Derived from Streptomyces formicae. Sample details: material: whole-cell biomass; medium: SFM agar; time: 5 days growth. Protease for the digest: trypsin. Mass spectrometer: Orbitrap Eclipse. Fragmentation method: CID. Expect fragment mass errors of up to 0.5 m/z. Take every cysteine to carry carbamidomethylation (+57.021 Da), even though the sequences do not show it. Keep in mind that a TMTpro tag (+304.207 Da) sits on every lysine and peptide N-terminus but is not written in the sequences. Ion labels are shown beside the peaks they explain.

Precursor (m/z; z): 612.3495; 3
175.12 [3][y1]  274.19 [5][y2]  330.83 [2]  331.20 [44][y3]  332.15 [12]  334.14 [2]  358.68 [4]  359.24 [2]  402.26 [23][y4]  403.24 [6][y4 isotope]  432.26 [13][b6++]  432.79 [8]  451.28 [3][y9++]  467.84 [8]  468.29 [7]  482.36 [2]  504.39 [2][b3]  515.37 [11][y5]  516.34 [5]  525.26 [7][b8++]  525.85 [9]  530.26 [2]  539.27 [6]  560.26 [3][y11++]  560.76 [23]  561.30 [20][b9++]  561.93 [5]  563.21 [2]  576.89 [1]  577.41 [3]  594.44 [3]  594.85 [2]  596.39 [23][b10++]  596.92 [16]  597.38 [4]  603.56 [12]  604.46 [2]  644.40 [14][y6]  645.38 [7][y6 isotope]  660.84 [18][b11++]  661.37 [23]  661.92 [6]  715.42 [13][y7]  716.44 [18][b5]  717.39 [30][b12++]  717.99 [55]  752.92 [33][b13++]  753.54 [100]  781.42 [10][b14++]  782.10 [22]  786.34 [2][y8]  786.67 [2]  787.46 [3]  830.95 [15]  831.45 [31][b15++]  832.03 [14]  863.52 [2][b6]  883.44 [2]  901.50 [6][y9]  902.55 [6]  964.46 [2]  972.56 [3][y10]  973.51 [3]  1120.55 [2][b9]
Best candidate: GAAVLFADAAELAGVR (very strong)
Modifications: only the fixed ones | Molecular formula: C76[13C]7H136N20[15N]2O24 | Monoisotopic mass: 1834.0273 Da | Mass error: -0.4 ppm | Bonds covered: 12 of 15 | Species: Streptomyces formicae | Observed mass: 1834.027 Da | Order taken from the database: G1-A3, V4-L5